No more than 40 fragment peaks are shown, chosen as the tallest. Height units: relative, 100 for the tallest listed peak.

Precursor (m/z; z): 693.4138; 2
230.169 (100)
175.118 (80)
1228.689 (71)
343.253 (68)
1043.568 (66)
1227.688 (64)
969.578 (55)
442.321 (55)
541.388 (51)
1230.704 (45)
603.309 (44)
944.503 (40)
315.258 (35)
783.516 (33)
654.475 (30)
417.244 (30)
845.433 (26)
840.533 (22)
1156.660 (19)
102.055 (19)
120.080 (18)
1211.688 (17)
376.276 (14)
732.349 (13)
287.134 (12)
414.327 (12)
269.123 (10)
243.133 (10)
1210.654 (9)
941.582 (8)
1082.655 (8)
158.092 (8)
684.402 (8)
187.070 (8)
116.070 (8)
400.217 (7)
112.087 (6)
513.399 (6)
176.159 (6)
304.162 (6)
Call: (tmt)-LVVLEGELER
Confidence: 0.99
Modified residues: a TMT 6/10/11-plex tag on the N-terminus | Molecular formula: C59[13C]4H109N14[15N]O19 | Calculated mass: 1384.8129 Da | Precursor error: +0.1 ppm | Intensity explained: 76% | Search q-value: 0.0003 | Measured neutral mass: 1384.813 Da | Order not fixed by the main ion series: none
Peak labels: 230.169 (tag ion) | 175.118 (y1) | 343.253 (b1) | 1043.568 (y9) | 969.578 (b7) | 442.321 (b2) | 541.388 (b3) | 603.309 (y5) | 944.503 (y8) | 315.258 (a1) | 783.516 (b5) | 654.475 (b4) | 417.244 (y3) | 845.433 (y7) | 840.533 (b6) | 102.055 (Imm-E) | 732.349 (y6) | 287.134 (y2-NH3) | 414.327 (a2) | 243.133 (int(LE)) | 941.582 (a7) | 1082.655 (b8) | 158.092 (y1-NH3) | 684.402 (precursor-H2O 2+) | 187.070 (int(EG)) | 400.217 (y3-NH3) | 112.087 (Imm-R-NH3) | 513.399 (a3) | 304.162 (y2)

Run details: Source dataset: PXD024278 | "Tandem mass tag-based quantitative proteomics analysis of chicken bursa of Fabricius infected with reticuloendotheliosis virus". Sample: Gallus gallus. The sample: strain: specific-pathogen-free chicken; material: bursa of Fabricius; fraction: 5. Proteolytic enzyme: trypsin. The peptide ions were fragmented by HCD; the mass spectrometer was Q Exactive Plus.